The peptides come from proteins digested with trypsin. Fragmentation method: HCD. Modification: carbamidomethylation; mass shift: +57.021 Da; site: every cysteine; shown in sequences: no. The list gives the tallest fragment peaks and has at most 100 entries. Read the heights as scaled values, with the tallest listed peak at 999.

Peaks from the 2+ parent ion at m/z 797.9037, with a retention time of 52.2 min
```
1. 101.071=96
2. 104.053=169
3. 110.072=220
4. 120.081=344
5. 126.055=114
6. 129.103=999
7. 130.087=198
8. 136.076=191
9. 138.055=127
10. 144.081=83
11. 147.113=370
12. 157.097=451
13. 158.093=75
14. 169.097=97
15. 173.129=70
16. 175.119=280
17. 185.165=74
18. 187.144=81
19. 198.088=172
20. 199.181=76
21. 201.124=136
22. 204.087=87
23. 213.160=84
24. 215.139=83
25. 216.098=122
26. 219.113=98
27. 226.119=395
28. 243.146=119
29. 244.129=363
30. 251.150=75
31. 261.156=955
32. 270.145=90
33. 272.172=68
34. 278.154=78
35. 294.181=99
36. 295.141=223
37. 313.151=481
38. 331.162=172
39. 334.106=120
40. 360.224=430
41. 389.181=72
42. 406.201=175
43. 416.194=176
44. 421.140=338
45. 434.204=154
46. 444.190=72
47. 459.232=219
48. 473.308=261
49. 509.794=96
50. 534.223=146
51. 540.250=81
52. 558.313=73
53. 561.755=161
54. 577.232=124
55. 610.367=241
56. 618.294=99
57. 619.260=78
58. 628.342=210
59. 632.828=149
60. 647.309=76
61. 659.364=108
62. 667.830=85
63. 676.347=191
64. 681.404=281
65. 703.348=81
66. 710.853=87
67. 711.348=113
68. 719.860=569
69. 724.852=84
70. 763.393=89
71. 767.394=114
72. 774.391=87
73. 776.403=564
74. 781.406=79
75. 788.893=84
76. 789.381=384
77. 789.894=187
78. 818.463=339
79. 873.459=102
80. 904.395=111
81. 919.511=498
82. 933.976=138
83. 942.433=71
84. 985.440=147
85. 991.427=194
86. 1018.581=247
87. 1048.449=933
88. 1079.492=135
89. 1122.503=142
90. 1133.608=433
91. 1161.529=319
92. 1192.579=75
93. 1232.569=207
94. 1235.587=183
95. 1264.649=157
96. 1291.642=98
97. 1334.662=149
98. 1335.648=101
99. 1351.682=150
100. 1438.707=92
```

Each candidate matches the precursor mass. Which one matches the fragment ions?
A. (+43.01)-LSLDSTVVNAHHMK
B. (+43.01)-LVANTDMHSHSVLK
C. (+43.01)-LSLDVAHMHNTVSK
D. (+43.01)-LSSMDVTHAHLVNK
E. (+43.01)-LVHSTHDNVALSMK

Best fit: D

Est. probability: 99%
Interpreted peaks:
147.11  y1
261.16  y2
360.22  y3
473.31  y4
610.37  y5
681.40  y6
818.46  y7
919.51  y8
1018.58  y9
509.79  y9++
1133.61  y10
1264.65  y11
632.83  y11++
1351.68  y12
676.35  y12++
1438.71  y13
719.86  y13++
157.10  b1
244.13  b2
331.16  b3
577.23  b5
985.44  b9
1122.50  b10
561.76  b10++
1235.59  b11
618.29  b11++
1334.66  b12
667.83  b12++
724.85  b13++
130.09  y1-NH3
243.15  y2-H2O
710.85  y13-H2O++
711.35  y13-NH3++
226.12  b2-H2O
313.15  b3-H2O
444.19  b4-H2O
129.10  a1
788.89  precursor-H2O++
173.13  internal-VT-CO
185.17  internal-LV-CO
201.12  internal-VT
213.16  internal-LV
251.15  internal-HL
334.11  internal-SMD
421.14  internal-SSMD
104.05  immonium M
110.07  immonium H